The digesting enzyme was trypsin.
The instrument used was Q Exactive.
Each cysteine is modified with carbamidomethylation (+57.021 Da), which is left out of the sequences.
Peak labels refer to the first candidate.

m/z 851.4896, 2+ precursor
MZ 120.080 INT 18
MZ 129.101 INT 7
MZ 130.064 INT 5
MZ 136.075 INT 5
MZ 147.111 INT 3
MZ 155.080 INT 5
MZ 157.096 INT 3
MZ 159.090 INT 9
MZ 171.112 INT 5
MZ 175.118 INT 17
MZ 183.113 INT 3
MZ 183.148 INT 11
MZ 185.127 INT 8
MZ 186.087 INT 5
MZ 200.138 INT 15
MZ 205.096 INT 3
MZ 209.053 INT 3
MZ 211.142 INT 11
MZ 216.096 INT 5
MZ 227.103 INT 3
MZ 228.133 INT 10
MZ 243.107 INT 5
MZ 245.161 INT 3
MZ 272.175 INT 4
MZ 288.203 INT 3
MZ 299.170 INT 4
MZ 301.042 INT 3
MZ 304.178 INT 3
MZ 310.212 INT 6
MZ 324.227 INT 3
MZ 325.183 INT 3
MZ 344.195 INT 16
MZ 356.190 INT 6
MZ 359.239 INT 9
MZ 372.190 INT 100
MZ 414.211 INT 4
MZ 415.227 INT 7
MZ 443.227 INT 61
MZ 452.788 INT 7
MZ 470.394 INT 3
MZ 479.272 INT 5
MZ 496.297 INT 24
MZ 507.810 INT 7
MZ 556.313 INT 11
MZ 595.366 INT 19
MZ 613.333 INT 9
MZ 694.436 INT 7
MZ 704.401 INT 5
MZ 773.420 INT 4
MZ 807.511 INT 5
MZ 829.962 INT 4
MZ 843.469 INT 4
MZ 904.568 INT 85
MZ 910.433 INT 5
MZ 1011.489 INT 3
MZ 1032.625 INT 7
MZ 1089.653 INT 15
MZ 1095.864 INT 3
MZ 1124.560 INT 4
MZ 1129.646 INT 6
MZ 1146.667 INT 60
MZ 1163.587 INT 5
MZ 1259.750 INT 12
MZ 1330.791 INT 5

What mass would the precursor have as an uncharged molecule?
Computed: 1700.965 Da. Method: (m/z − 1.00728) × 2.

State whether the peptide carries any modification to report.
Yes, specifically cyclisation to pyroglutamate on the N-terminus.

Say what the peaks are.
- imm. F, 120.080
- int(LG), 171.112
- y_1, 175.118
- int(PL-CO), 183.148
- int(LA), 185.127
- int(GQ), 186.087
- int(PL), 211.142
- int(LGG), 228.133
- int(GGQ), 243.107
- y_2, 288.203
- int(ALGG), 299.170
- int(PLV), 310.212
- a_3, 344.195
- int(LGGQ), 356.190
- y_3, 359.239
- b_3, 372.190
- b_4, 443.227
- y_8²⁺, 452.788
- y_4-NH3, 479.272
- y_4, 496.297
- b_5, 556.313
- y_5, 595.366
- b_6, 613.333
- y_6, 694.436
- y_7, 807.511
- y_8, 904.568
- y_9, 1032.625
- y_10, 1089.653
- y_11-NH3, 1129.646
- y_11, 1146.667
- y_12, 1259.750
- y_13, 1330.791

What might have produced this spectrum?
(-17.03)-QFLALGGQPLVVHALR
Estimated confidence: 99%
Alternatives: n/a

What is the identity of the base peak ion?
m/z 372.190 represents b_3, namely the first 3 residues (QFL), charge 1+.

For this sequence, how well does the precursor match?
The m/z should be 851.4936 in theory, so the error is -4.7 ppm.

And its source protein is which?
2-C-methyl-D-erythritol 4-phosphate cytidylyltransferase (ispD, A0A0K2GGX3), residues 8 to 23.